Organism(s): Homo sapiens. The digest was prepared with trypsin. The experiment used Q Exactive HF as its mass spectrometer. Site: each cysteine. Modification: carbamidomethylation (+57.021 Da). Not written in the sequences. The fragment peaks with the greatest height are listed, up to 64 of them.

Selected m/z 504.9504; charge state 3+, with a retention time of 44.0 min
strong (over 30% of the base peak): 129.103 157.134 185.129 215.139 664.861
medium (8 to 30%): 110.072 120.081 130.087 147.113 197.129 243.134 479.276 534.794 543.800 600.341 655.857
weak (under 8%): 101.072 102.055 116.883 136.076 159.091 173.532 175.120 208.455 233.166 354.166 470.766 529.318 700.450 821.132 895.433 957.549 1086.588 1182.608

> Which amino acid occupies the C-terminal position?
K, that is, lysine.

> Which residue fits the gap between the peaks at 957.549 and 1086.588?
It works out to 129.039, which fits glutamate (E) (residue mass 129.043).

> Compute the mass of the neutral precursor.
The neutral mass is 1511.829 Da, from (m/z − 1.00728) × 3.

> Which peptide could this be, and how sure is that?
* ALELEQELRQGVK | 99%

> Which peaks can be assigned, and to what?
Imm-Q: 101.07
Imm-E: 102.06
y1-H2O: 129.10
y1-NH3: 130.09
y1: 147.11
a2: 157.13
b2: 185.13
LE-CO internal: 215.14
LE internal: 243.13
y8-NH3++: 470.77
y8++: 479.28
y9-H2O++: 534.79
y9++: 543.80
y10++: 600.34
y11-H2O++: 655.86
y11++: 664.86
y6: 700.45
y8: 957.55
y9: 1086.59

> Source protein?
Alanine aminotransferase 1 (GPT, P24298), residues 45 to 57.

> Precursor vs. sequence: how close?
The mass error is -0.9 ppm, as the calculated m/z is 504.9509.